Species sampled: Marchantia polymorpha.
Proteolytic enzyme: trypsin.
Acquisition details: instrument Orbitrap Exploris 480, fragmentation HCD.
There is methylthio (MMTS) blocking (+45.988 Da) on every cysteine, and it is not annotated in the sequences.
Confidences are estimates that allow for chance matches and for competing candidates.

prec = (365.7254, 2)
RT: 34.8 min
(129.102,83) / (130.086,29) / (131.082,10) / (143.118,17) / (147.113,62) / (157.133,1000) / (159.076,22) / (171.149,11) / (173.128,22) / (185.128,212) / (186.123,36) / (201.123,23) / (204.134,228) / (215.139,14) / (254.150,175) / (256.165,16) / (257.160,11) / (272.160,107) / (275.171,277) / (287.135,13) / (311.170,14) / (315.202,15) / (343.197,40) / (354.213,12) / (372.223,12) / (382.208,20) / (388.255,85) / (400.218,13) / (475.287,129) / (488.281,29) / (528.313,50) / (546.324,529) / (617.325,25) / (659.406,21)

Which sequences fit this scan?
AIASLAGK
Estimated probability: 99%
Also possible: nothing close

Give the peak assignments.
129.102 is y1-H2O, 130.086 is y1-NH3, 131.082 is internal AS-CO, 147.113 is y1, 157.133 is a2, 159.076 is internal AS, 173.128 is internal SL-CO, 185.128 is b2, 186.123 is y2-H2O, 201.123 is internal SL, 204.134 is y2, 254.150 is internal IAS-H2O, 256.165 is b3, 257.160 is y3-H2O, 272.160 is internal IAS, 275.171 is y3, 315.202 is a4, 343.197 is b4, 388.255 is y4, 475.287 is y5, 528.313 is y6-H2O, 546.324 is y6, 659.406 is y7

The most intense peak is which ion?
m/z 157.133, ion a2, the first 2 residues (AI), charge 1+, minus CO.

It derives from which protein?
Uncharacterized protein (AXG93_4085s1100, A0A176WHX6), residues 238 to 245; number of other genes with the same peptide: 1.

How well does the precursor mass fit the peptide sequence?
The calculated m/z equals 365.7265; accordingly, the error equals -3.1 ppm.

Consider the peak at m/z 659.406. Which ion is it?
The ion at m/z 659.406 is y7, corresponding to the last 7 residues (IASLAGK), charge 1+.